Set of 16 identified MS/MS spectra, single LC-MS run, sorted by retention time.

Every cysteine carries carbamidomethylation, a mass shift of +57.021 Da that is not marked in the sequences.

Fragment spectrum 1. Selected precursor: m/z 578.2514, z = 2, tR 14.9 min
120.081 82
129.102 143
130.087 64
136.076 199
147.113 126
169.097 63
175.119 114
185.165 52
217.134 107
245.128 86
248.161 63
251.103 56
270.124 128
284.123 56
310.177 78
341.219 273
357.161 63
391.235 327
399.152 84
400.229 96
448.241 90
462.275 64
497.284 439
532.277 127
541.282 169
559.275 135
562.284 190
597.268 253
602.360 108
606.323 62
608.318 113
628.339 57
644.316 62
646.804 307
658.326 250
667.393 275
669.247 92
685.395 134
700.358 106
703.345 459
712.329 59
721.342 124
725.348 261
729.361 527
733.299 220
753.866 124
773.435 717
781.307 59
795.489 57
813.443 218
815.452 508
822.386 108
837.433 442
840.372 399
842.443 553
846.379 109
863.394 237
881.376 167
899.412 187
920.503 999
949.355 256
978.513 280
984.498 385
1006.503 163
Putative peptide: EWDYNAETK
Confidence: 0.90
Next best: -
PTMs: none
Error: +0.2 ppm
Share of listed intensity explained: 12%
Bond coverage: 6 of 8
From protein: CSN8/PSMD8/EIF3K domain-containing protein (PPAR00522_LOCUS17846, A0A6U0XYY1)
Fragment ions: y1-H2O = 129.102, y1-NH3 = 130.087, immonium Y = 136.076, y1 = 147.113, y2 = 248.161, y4 = 448.241, y5 = 562.284, y6 = 725.348, y7 = 840.372

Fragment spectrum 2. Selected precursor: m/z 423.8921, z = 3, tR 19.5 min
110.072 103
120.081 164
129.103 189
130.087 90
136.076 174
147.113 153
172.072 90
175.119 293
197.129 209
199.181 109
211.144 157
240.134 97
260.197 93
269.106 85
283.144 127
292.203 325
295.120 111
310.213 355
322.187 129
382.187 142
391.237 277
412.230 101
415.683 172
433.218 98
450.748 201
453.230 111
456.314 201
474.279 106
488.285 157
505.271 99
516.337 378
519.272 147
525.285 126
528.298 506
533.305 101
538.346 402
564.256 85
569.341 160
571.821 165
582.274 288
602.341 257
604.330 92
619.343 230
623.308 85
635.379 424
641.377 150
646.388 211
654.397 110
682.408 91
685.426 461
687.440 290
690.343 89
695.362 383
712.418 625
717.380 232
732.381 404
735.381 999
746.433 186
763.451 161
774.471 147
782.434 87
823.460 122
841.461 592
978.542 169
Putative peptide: GSGNLEAIHMIK
Confidence: 0.99
Next best: -
PTMs: none
Error: -0.2 ppm
Share of listed intensity explained: 23%
Bond coverage: 7 of 11
From protein: CCT-beta (PPAR00522_LOCUS9450, A0A7S0UYV1)
Fragment ions: immonium H = 110.072, y1-H2O = 129.103, y1-NH3 = 130.087, y1 = 147.113, y2 = 260.197, int(AIH) = 322.187, y3 = 391.237, y7-H2O(2+) = 412.230, int(AIHM) = 453.230, y4 = 528.298, y5 = 641.377, y6 = 712.418, y7 = 841.461

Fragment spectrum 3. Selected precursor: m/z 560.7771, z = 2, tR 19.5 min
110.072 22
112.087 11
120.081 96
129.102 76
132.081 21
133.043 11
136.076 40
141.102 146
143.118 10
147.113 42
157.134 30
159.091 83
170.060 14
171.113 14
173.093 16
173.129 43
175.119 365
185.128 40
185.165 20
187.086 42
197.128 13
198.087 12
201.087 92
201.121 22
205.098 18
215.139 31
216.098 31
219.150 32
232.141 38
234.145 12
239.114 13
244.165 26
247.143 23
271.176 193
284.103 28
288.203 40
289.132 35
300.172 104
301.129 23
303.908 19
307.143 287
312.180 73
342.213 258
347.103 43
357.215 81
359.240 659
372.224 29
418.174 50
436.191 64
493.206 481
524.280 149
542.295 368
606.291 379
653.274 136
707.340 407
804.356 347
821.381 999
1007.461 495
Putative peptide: IWNTLGECK
Confidence: 0.99
Next best: -
PTMs: only the fixed ones
Error: +1.2 ppm
Share of listed intensity explained: 56%
Bond coverage: 8 of 8
From protein: Guanine nucleotide-binding protein subunit beta-like protein (PPAR00522_LOCUS1000, A0A7S0UK89)
Fragment ions: y1-H2O = 129.102, immonium C(cam) = 133.043, int(LG-CO) = 143.118, y1 = 147.113, immonium W = 159.091, int(LG) = 171.113, int(TL-H2O) = 197.128, int(NT-H2O) = 198.087, int(TL) = 215.139, int(NT) = 216.098, y2-H2O = 289.132, b2 = 300.172, int(WN) = 301.129, y2 = 307.143, int(GEC) = 347.103, y3-H2O = 418.174, y3 = 436.191, y4 = 493.206, y5 = 606.291, y6 = 707.340, y7-NH3 = 804.356, y7 = 821.381, y8 = 1007.461

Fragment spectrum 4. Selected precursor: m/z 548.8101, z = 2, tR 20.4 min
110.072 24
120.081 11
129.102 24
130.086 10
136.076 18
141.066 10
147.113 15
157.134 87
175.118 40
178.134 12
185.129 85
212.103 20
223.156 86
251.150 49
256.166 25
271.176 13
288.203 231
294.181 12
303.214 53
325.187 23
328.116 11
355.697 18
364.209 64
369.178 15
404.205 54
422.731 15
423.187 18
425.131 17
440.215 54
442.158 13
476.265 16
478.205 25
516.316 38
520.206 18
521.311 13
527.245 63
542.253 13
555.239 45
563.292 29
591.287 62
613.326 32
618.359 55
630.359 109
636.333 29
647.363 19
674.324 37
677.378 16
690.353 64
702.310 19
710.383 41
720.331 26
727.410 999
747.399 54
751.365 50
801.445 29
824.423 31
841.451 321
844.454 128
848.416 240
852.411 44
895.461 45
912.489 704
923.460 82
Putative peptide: ALANPNLDIR
Confidence: 0.99
Next best: -
PTMs: none
Error: +1.8 ppm
Share of listed intensity explained: 65%
Bond coverage: 7 of 9
From protein: Clathrin/coatomer adaptor adaptin-like N-terminal domain-containing protein (PPAR00522_LOCUS16771, A0A7S0VJ97)
Fragment ions: a2 = 157.134, y1 = 175.118, b2 = 185.129, int(NP) = 212.103, b3 = 256.166, y2-NH3 = 271.176, y2 = 288.203, int(PNL) = 325.187, y6-NH3(2+) = 355.697, y6(2+) = 364.209, int(PNLD) = 440.215, y4 = 516.316, b6-H2O = 563.292, y5-NH3 = 613.326, y5 = 630.359, y6-NH3 = 710.383, y6 = 727.410, y7-NH3 = 824.423, y7 = 841.451, y8-NH3 = 895.461, y8 = 912.489

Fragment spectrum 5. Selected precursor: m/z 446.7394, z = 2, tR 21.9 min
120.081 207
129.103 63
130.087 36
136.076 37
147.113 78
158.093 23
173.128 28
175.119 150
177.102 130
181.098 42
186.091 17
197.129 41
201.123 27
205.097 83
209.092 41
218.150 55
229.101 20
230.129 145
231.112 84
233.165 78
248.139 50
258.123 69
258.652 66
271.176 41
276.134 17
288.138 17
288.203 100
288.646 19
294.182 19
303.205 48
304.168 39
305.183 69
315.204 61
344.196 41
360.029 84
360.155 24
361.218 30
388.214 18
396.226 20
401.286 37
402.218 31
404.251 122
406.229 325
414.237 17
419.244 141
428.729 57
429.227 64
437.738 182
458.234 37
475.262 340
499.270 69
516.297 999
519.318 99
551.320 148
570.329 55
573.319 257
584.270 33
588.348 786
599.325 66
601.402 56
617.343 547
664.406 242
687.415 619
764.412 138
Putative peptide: QFTPMLR
Confidence: 0.99
Next best: -
PTMs: none
Error: +0.7 ppm
Share of listed intensity explained: 37%
Bond coverage: 6 of 6
From protein: Thioredoxin domain-containing protein (PPAR00522_LOCUS5615, A0A7S0UU34)
Fragment ions: immonium F = 120.081, y1-NH3 = 158.093, y1 = 175.119, a2 = 248.139, b2-H2O = 258.123, y4(2+) = 258.652, y2-NH3 = 271.176, b2 = 276.134, y2 = 288.203, b3-NH3 = 360.155, y3-NH3 = 402.218, y3 = 419.244, parent-H2O(2+) = 437.738, y4-NH3 = 499.270, y4 = 516.297, y5 = 617.343, y6 = 764.412

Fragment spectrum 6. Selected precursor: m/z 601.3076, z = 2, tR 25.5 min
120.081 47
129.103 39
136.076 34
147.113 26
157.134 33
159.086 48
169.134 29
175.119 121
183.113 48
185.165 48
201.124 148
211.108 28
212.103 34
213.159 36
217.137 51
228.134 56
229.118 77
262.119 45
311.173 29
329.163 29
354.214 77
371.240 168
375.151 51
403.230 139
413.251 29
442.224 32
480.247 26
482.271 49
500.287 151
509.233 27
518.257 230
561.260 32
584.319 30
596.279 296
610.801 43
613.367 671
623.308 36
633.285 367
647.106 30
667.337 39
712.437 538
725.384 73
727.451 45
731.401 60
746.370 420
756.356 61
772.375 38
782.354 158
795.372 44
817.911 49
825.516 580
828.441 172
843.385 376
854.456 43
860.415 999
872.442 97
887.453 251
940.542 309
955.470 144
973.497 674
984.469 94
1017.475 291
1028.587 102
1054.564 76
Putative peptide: EVINLDDVER
Confidence: 0.99
Next best: -
PTMs: none
Error: +1.7 ppm
Share of listed intensity explained: 42%
Bond coverage: 7 of 9
From protein: Peptidase M41 domain-containing protein (PPAR00522_LOCUS12545, A0A7S0V0W5)
Fragment ions: y1 = 175.119, int(VI-CO) = 185.165, a2 = 201.124, b2-H2O = 211.108, int(VI) = 213.159, int(IN) = 228.134, b2 = 229.118, y3 = 403.230, y4 = 518.257, y5 = 633.285, b6-NH3 = 667.337, y6 = 746.370, b7-NH3 = 782.354, y7-NH3 = 843.385, y7 = 860.415, y8 = 973.497

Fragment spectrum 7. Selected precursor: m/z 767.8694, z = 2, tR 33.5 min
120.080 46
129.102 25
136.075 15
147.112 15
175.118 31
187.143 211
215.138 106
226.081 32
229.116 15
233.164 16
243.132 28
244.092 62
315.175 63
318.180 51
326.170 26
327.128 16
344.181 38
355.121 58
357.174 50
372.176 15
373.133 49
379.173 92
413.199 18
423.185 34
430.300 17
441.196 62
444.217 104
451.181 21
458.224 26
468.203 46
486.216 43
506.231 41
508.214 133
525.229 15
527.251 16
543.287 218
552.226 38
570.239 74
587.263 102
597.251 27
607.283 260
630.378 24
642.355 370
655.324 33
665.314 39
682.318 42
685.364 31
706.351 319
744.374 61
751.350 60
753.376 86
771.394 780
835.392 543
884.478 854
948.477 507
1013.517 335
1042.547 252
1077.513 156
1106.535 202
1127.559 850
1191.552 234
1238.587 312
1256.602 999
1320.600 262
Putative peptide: TLENELEVVEGM[Oxidation]R
Confidence: 0.99
Next best: -
PTMs: oxidation on M12
Error: -6.7 ppm
Share of listed intensity explained: 82%
Bond coverage: 10 of 12
From protein: Uncharacterized protein (PPAR00522_LOCUS16354, A0A7S0V829)
Fragment ions: y1 = 175.118, a2 = 187.143, b2 = 215.138, y3-CH4SO = 315.175, b3-H2O = 326.170, b3 = 344.181, int(ENE-H2O) = 355.121, int(LEN) = 357.174, int(ELE) = 372.176, int(ENE) = 373.133, y3 = 379.173, b4-NH3 = 441.196, y4-CH4SO = 444.217, b4 = 458.224, int(LENE) = 486.216, y4 = 508.214, y5-CH4SO = 543.287, b5-NH3 = 570.239, b5 = 587.263, y5 = 607.283, y6-CH4SO = 642.355, y6 = 706.351, y7-CH4SO = 771.394, y7 = 835.392, y8-CH4SO = 884.478, y8 = 948.477, y9-CH4SO = 1013.517, y9 = 1077.513, y10-CH4SO = 1127.559, y10 = 1191.552, y11-CH4SO = 1256.602, y11 = 1320.600

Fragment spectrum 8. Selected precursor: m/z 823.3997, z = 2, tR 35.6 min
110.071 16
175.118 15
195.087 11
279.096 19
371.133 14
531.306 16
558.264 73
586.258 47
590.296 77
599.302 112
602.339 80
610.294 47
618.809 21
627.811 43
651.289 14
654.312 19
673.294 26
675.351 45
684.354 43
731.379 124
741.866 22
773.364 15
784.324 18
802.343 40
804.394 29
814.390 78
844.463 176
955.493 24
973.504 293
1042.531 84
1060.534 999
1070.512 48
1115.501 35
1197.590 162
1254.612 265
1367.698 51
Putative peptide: YDLGHSEIEAWVAR
Confidence: 0.99
Next best: -
PTMs: none
Error: -2.9 ppm
Share of listed intensity explained: 93%
Bond coverage: 12 of 13
From protein: 30S ribosomal protein S8, chloroplastic (PPAR00522_LOCUS7268, A0A7S0YBE7)
Fragment ions: immonium H = 110.071, y1 = 175.118, int(GH) = 195.087, b2 = 279.096, y4 = 531.306, a5 = 558.264, b5 = 586.258, y10-H2O(2+) = 590.296, y10(2+) = 599.302, y5 = 602.339, y11-H2O(2+) = 618.809, y11(2+) = 627.811, b11(2+) = 651.289, b6 = 673.294, y12-H2O(2+) = 675.351, y12(2+) = 684.354, y6 = 731.379, y13(2+) = 741.866, b7-H2O = 784.324, parent-H2O(2+) = 814.390, y7 = 844.463, y8-H2O = 955.493, y8 = 973.504, y9-H2O = 1042.531, y9 = 1060.534, b10 = 1115.501, y10 = 1197.590, y11 = 1254.612, y12 = 1367.698

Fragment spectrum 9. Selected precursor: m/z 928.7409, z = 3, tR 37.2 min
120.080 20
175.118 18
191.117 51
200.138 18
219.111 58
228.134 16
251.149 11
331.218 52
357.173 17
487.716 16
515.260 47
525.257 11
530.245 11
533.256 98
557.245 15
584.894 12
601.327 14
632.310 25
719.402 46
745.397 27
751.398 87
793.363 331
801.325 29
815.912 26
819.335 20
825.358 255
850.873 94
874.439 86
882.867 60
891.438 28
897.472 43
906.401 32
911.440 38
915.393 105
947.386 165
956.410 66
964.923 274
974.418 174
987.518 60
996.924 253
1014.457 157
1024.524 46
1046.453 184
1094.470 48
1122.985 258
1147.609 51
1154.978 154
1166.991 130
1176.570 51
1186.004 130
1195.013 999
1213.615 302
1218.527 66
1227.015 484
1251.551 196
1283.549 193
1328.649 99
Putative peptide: AFIGSGCVVEDSVVM[Oxidation]GADYYDSDRR
Confidence: 0.90
Next best: -
PTMs: oxidation on M15
Error: -5.7 ppm
Share of listed intensity explained: 74%
Bond coverage: 11 of 24
From protein: glucose-1-phosphate adenylyltransferase (PPAR00522_LOCUS6179, A0A6U0V060)
Fragment ions: immonium F = 120.080, y1 = 175.118, a2 = 191.117, b2 = 219.111, y2 = 331.218, y7(2+) = 487.716, b6-H2O = 515.260, y6-H2O = 793.363, y14(2+) = 825.358, y15-CH4SO(2+) = 850.873, y15(2+) = 882.867, b9 = 891.438, y16-CH4SO(2+) = 915.393, y16(2+) = 947.386, y7-H2O = 956.410, y17-CH4SO(2+) = 964.923, y7 = 974.418, y17(2+) = 996.924, y18-CH4SO(2+) = 1014.457, y18(2+) = 1046.453, y20-CH4SO(2+) = 1122.985, y20(2+) = 1154.978, y22-CH4SO(2+) = 1195.013, y22(2+) = 1227.015, y23-CH4SO(2+) = 1251.551, y23(2+) = 1283.549

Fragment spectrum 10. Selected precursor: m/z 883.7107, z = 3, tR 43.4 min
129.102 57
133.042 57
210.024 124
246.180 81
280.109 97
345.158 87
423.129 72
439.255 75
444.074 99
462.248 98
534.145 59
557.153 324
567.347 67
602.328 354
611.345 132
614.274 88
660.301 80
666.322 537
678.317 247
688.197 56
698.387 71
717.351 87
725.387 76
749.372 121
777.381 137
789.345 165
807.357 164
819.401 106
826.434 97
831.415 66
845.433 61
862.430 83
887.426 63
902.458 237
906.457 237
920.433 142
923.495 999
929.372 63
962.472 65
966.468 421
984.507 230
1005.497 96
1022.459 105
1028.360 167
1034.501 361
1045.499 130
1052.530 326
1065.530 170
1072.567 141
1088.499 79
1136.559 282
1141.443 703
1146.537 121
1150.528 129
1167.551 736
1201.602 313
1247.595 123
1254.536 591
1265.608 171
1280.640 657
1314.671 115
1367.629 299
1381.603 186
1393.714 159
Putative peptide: ALCFDCEEDMIEAVGKDPM[Oxidation]QFK
Confidence: 0.90
Next best: -
PTMs: oxidation on M19
Error: -6.2 ppm
Share of listed intensity explained: 20%
Bond coverage: 6 of 21
From protein: dihydroxy-acid dehydratase (PPAR00522_LOCUS10829, A0A7S0YG48)
Fragment ions: y1-H2O = 129.102, immonium C(cam) = 133.042, b3 = 345.158, y5-CH4SO = 602.328, y5 = 666.322, y6-CH4SO = 717.351, y8 = 966.468, y9 = 1065.530, y10-CH4SO = 1072.567, y10 = 1136.559, y11-H2O = 1247.595, y11 = 1265.608

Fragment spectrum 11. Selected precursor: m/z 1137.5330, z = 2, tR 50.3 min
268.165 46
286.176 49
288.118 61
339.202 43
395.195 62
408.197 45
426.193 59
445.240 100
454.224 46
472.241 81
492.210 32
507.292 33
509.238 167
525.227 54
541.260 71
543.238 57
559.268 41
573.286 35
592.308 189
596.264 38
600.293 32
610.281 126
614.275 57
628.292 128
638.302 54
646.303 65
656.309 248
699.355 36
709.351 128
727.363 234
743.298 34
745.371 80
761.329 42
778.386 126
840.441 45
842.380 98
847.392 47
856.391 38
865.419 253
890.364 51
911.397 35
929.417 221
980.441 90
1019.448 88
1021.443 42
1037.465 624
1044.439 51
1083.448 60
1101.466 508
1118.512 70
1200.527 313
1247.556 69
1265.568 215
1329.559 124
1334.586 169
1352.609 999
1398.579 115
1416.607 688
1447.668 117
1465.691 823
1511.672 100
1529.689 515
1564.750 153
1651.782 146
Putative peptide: ALTADSSVISEVGDSWFNTM[Oxidation]K
Confidence: 0.99
Next best: -
PTMs: oxidation on M20
Error: -0.3 ppm
Share of listed intensity explained: 78%
Bond coverage: 14 of 20
From protein: pyruvate decarboxylase (PPAR00522_LOCUS19080, A0A7S0VED7)
Fragment ions: b3-H2O = 268.165, b3 = 286.176, int(TAD) = 288.118, b4-H2O = 339.202, y3 = 395.195, y4-CH4SO = 445.240, b5-H2O = 454.224, b5 = 472.241, y4-NH3 = 492.210, y4 = 509.238, b6-H2O = 541.260, b6 = 559.268, y5-CH4SO = 592.308, b7-H2O = 628.292, y5-H2O = 638.302, b7 = 646.303, y5 = 656.309, b8-H2O = 727.363, b8 = 745.371, y6-CH4SO = 778.386, b9-H2O = 840.441, y6 = 842.380, y7-CH4SO = 865.419, y7 = 929.417, y8-CH4SO = 980.441, y9-CH4SO = 1037.465, y8 = 1044.439, y9-H2O = 1083.448, y9 = 1101.466, y10 = 1200.527, y12-CH4SO = 1352.609, y12 = 1416.607, y13-CH4SO = 1465.691, y13-H2O = 1511.672, y13 = 1529.689, y15-CH4SO = 1651.782

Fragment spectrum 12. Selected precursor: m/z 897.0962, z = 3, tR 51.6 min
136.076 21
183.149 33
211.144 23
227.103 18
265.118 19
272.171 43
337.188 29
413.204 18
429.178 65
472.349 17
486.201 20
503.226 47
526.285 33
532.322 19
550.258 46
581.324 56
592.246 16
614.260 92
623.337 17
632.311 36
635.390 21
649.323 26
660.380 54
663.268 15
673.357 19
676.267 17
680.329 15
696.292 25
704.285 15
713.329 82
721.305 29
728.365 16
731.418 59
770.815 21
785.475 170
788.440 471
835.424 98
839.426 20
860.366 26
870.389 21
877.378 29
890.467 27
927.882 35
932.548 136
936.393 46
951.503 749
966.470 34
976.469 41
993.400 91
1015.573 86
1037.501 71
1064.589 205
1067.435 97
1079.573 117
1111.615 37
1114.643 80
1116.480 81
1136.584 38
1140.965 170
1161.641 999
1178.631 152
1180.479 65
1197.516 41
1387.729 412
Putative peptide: AYNGFGTNFENSPEPLYGAQFLPR
Confidence: 0.90
Next best: -
PTMs: none
Error: +2.2 ppm
Share of listed intensity explained: 55%
Bond coverage: 9 of 23
From protein: assimilatory sulfite reductase (ferredoxin) (PPAR00522_LOCUS3157, A0A7S0UMK6)
Fragment ions: immonium Y = 136.076, int(PL-CO) = 183.149, int(PL) = 211.144, int(PE) = 227.103, y2 = 272.171, y4 = 532.322, y10(2+) = 581.324, b6-H2O = 592.246, y5 = 660.380, y6 = 731.418, y7 = 788.440, y8 = 951.503, y9 = 1064.589, y10 = 1161.641, y12 = 1387.729

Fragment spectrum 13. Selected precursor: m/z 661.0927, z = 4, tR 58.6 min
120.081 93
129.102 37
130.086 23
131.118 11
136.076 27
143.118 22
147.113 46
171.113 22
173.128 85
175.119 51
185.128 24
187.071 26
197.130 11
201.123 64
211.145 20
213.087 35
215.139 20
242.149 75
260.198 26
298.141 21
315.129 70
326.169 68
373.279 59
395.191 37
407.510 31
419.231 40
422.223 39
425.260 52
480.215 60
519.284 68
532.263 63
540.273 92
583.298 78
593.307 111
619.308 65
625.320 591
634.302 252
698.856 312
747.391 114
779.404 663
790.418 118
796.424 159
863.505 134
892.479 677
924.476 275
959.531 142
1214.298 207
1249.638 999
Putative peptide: TVFAMPEVSIGLFPDIGASHFLHR
Confidence: 0.90
Next best: -
PTMs: none
Error: -4.0 ppm
Share of listed intensity explained: 49%
Bond coverage: 9 of 23
From protein: 3-hydroxyisobutyryl-CoA hydrolase (PPAR00522_LOCUS14719, A0A7S0YNW8)
Fragment ions: immonium F = 120.081, int(IG-CO) = 143.118, int(IG) = 171.113, a2 = 173.128, y1 = 175.119, b2 = 201.123, int(PD) = 213.087, int(IGA) = 242.149, int(PEV) = 326.169, b4 = 419.231, y3 = 425.260, y9(2+) = 519.284, b5-H2O = 532.263, y11(2+) = 625.320, y12(2+) = 698.856, y6 = 796.424, y8 = 924.476, y11 = 1249.638

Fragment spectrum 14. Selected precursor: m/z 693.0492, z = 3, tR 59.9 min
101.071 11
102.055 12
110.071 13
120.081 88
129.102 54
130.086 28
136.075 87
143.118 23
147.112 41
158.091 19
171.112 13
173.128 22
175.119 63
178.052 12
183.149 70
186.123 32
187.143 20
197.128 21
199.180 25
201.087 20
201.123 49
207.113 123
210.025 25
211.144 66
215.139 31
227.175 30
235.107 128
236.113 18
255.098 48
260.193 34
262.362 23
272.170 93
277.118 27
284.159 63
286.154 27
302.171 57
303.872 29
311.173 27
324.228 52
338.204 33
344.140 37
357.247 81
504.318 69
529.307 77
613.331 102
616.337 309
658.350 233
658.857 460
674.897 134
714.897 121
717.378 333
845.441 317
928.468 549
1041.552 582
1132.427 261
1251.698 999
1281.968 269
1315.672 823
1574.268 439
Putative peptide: AYLTSILPLLM[Oxidation]QTSASVPR
Confidence: 0.99
Next best: -
PTMs: oxidation on M11
Error: -1.5 ppm
Share of listed intensity explained: 40%
Bond coverage: 10 of 18
From protein: Uncharacterized protein (PPAR00522_LOCUS9930, A0A7S0V052)
Fragment ions: immonium Q = 101.071, immonium Y = 136.075, y1-NH3 = 158.091, y1 = 175.119, y3(2+) = 186.123, a2 = 207.113, b2 = 235.107, y2 = 272.170, int(SVP) = 284.159, int(LTS) = 302.171, int(ILP) = 324.228, y5 = 529.307, y6 = 616.337, y12(2+) = 658.350, y13(2+) = 714.897, y7 = 717.378, y8 = 845.441, y12-CH4SO = 1251.698

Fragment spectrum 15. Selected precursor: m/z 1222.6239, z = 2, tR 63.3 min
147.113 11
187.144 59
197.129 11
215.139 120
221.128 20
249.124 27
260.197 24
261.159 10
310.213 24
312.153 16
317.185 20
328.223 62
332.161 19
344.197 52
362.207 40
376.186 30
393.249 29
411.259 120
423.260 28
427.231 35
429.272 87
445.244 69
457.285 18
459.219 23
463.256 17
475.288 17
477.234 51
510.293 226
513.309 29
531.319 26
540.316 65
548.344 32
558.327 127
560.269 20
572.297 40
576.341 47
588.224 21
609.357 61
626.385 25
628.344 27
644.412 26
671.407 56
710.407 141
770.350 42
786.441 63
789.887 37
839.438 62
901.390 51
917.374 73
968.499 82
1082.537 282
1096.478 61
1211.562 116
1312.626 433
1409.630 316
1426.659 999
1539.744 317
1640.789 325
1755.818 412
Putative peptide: TLLTFLDTLNTENEETVSYLK
Confidence: 0.99
Next best: -
PTMs: none
Error: -1.5 ppm
Share of listed intensity explained: 86%
Bond coverage: 19 of 20
From protein: PCI domain-containing protein (PPAR00522_LOCUS6434, A0A7S0UV71)
Fragment ions: y1 = 147.113, a2 = 187.144, b2-H2O = 197.129, b2 = 215.139, int(TF-CO) = 221.128, int(TF) = 249.124, y2 = 260.197, int(FL) = 261.159, b3-H2O = 310.213, b3 = 328.223, int(LTF-H2O) = 344.197, int(LTF) = 362.207, int(FLD) = 376.186, b4-H2O = 411.259, y3 = 423.260, b4 = 429.272, int(VSYL) = 463.256, int(LLTF) = 475.288, int(TFLD) = 477.234, y4 = 510.293, a5 = 548.344, b5-H2O = 558.327, b5 = 576.341, y5 = 609.357, b6-H2O = 671.407, y6 = 710.407, b7-H2O = 786.441, y7 = 839.438, y8 = 968.499, y9 = 1082.537, y10 = 1211.562, y11 = 1312.626, y12-NH3 = 1409.630, y12 = 1426.659, y13 = 1539.744, y14 = 1640.789, y15 = 1755.818

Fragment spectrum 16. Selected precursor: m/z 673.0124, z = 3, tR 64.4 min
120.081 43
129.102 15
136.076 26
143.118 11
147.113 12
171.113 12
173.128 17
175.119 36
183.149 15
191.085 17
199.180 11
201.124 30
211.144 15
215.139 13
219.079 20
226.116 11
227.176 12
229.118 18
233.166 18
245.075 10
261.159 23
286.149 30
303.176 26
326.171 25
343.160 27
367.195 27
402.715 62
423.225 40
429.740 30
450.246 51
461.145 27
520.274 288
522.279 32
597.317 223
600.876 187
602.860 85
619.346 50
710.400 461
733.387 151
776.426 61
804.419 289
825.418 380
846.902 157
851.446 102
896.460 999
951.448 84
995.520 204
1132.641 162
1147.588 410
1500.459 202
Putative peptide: MSPPPLDVNAVADLFFQR
Confidence: 0.99
Next best: -
PTMs: none
Error: +0.7 ppm
Share of listed intensity explained: 61%
Bond coverage: 11 of 17
From protein: Clathrin heavy chain (PPAR00522_LOCUS12783, A0A7S0V4E8)
Fragment ions: immonium F = 120.081, int(AV-CO) = 143.118, int(AV) = 171.113, y1 = 175.119, int(PL-CO) = 183.149, a2 = 191.085, int(LD-CO) = 201.124, int(PL) = 211.144, b2 = 219.079, int(LD) = 229.118, int(LF-CO) = 233.166, int(LF) = 261.159, y2-NH3 = 286.149, y2 = 303.176, int(PLD) = 326.171, int(PPLD) = 423.225, y3 = 450.246, int(PPPLD) = 520.274, y4 = 597.317, int(PPPLDV) = 619.346, y5 = 710.400, y6 = 825.418, y15(2+) = 851.446, y7 = 896.460, b9 = 951.448, y8 = 995.520

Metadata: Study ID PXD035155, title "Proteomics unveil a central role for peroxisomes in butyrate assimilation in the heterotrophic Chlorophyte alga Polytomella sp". Sample: Polytomella sp. SAG 198.80. Sample conditions: strain: SAG 198.80; material: cells; medium: HAP medium with acetate (1 gC/L); time: exponential growth phase. Proteins were digested with trypsin. Instrument used: Q Exactive HF.